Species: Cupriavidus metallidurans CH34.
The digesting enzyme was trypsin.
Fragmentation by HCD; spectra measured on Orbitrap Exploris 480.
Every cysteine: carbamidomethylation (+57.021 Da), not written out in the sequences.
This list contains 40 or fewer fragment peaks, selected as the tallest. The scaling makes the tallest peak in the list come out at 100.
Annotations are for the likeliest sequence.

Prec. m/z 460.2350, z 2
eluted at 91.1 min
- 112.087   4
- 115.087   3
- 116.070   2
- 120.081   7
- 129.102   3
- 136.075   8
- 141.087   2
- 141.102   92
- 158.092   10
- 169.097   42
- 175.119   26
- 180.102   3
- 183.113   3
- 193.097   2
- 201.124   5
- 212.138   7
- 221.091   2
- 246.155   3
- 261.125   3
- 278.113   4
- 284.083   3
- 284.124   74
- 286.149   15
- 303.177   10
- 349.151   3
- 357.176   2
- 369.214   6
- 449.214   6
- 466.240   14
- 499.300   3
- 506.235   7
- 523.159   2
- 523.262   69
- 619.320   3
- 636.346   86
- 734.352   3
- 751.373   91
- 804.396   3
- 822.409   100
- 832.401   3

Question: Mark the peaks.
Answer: 175.119 -> y1+ +R | 246.155 -> y2+ +A | 303.177 -> y3+ +G | 466.240 -> y4+ +Y | 523.262 -> y5+ +G | 636.346 -> y6+ +L | 751.373 -> y7+ +D | 822.409 -> y8+ +A | 169.097 -> b2+ +PA | 284.124 -> b3+ +D | 158.092 -> y1-NH3+ | 286.149 -> y3-NH3+ | 449.214 -> y4-NH3+ | 506.235 -> y5-NH3+ | 619.320 -> y6-NH3+ | 734.352 -> y7-NH3+ | 804.396 -> y8-H2O+ | 141.102 -> a2+ | 193.097 -> int(GY-CO) | 221.091 -> int(GY) | 278.113 -> int(GYG) | 349.151 -> int(GYGA) | 357.176 -> int(ADLG) | 112.087 -> Imm-R-NH3 | 136.075 -> Imm-Y

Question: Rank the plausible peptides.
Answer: PADLGYGAR [99%]

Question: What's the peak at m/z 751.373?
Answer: Ion: y7+. m/z: 751.373. Corresponds to the last 7 residues (DLGYGAR), charge 1+.

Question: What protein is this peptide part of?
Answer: Peptidyl-prolyl cis-trans isomerase (fbp, Q1LQ78), residues 86 to 94.